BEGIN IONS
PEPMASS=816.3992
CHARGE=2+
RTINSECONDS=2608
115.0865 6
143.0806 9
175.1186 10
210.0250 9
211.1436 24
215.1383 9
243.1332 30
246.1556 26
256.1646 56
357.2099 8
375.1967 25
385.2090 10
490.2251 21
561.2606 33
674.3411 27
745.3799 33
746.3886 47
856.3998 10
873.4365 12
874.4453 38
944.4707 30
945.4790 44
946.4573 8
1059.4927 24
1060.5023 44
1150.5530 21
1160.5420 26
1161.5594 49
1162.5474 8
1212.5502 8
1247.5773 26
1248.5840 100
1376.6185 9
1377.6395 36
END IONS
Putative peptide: AALESTDAQALADEAR
Estimated probability: 99%
PTMs: none | Error: +2.5 ppm | Protein: Uncharacterized protein (RAM_00800, A0A9R0U5J7) | Location: 203-218 | Precursor neutral mass: 1630.784 Da
Labelled peaks: 115.0865 a2; 143.0806 b2; 175.1186 y1; 215.1383 int(LE-CO); 243.1332 int(LE); 246.1556 y2; 256.1646 b3; 357.2099 a4; 375.1967 y3; 385.2090 b4; 490.2251 y4; 561.2606 y5; 674.3411 y6; 745.3799 y7; 856.3998 y8-NH3; 873.4365 y8; 944.4707 y9; 1059.4927 y10; 1160.5420 y11; 1247.5773 y12; 1376.6185 y13

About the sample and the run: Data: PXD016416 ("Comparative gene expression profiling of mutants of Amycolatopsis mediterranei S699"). Sample organism: Amycolatopsis mediterranei S699. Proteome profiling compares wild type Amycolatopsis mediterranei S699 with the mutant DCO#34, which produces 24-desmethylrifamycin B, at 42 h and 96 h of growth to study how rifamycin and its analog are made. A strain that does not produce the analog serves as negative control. Experimental condition: material: cells. Peptides were generated by digestion with trypsin. For these measurements the instrument was Q Exactive.